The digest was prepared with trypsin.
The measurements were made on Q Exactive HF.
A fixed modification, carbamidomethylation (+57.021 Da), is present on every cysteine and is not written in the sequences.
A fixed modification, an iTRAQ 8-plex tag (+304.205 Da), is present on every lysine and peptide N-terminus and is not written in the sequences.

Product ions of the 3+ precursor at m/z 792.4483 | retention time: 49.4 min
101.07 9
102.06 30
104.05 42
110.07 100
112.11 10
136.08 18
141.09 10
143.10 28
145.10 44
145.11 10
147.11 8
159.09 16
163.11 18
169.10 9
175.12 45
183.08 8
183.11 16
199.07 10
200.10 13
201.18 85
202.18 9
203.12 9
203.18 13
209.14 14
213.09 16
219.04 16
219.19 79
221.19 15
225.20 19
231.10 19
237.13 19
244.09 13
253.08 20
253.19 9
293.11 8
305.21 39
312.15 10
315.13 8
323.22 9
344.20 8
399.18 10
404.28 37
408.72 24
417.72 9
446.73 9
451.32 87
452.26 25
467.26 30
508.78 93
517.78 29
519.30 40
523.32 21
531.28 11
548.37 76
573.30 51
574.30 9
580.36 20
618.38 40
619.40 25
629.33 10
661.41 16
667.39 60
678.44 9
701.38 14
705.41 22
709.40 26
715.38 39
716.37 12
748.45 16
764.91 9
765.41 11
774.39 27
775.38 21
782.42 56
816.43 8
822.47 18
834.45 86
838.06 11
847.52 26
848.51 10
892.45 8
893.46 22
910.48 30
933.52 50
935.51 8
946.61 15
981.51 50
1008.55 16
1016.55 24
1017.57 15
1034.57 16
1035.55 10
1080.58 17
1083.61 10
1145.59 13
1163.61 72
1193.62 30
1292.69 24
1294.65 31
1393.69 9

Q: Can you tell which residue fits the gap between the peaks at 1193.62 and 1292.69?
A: The step is 99.07; valine (V) has residue mass 99.07 and matches it.

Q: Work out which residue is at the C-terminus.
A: K, lysine.

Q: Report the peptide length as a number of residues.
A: 16 residues.

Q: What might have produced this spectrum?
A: FAWIADGQVHVVEAPK
Est. probability: 0.99
Alternative assignments: n/a

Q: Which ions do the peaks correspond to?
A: imm(Q) at 101.07, imm(E) at 102.06, imm(H) at 110.07, imm(W) at 159.09, int. ADG at 244.09, cleaved tag at 305.21, y1 at 451.32, b2 at 523.32, y2 at 548.37, b3 at 709.40, b10^2+ at 715.38, y4 at 748.45, b11^2+ at 764.91, b11^2+ isotope at 765.41, b4 at 822.47, y5 at 847.52, b6 at 1008.55, b8 at 1193.62, b9 at 1292.69

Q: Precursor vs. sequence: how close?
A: The m/z should be 792.4492 in theory, so the error is -1.2 ppm.

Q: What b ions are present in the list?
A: b2, b3, b4, b6, b8, b9, b10 and b11.

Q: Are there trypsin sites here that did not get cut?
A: Zero missed sites.